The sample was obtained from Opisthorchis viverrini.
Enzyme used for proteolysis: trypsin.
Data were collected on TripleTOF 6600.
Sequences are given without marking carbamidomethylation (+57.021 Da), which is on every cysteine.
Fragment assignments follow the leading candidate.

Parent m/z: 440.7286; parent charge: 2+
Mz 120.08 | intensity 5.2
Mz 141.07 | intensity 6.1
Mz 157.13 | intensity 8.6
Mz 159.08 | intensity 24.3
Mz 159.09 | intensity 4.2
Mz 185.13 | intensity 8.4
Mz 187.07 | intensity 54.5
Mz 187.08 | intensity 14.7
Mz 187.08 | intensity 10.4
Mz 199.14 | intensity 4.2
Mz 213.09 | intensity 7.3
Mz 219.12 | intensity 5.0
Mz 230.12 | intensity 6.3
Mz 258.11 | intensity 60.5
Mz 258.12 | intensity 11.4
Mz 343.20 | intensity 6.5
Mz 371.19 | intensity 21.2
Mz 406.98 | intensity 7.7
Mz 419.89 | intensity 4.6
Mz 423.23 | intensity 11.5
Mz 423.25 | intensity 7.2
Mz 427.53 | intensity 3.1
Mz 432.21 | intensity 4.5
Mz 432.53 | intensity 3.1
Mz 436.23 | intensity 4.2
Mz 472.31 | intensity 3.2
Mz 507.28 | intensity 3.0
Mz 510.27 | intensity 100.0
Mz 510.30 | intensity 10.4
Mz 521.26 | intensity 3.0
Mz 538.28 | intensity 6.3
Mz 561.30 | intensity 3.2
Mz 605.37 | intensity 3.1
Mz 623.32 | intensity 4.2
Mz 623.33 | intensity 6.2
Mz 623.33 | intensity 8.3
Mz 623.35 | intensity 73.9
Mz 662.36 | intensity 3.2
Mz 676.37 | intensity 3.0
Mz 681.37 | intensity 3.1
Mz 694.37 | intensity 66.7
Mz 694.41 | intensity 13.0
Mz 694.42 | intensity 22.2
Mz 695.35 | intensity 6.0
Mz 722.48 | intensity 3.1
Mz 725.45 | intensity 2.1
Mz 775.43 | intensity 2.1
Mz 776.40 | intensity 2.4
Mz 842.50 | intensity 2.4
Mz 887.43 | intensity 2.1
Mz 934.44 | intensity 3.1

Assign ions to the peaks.
423.23 (y3); 510.27 (y4); 623.35 (y5); 187.07 (b2); 258.11 (b3); 371.19 (b4); 676.37 (y6-H2O); 159.08 (a2); 432.21 (prec-NH3++); 185.13 (internal AI); 120.08 (imm F)

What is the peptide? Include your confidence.
DAAISFTR
Confidence: 0.95
Also possible: none

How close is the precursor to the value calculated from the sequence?
Calculated m/z 440.7298 implies an error of -2.7 ppm.

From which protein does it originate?
fumarate hydratase (T265_06847, A0A075ACZ8), residues 401 to 408.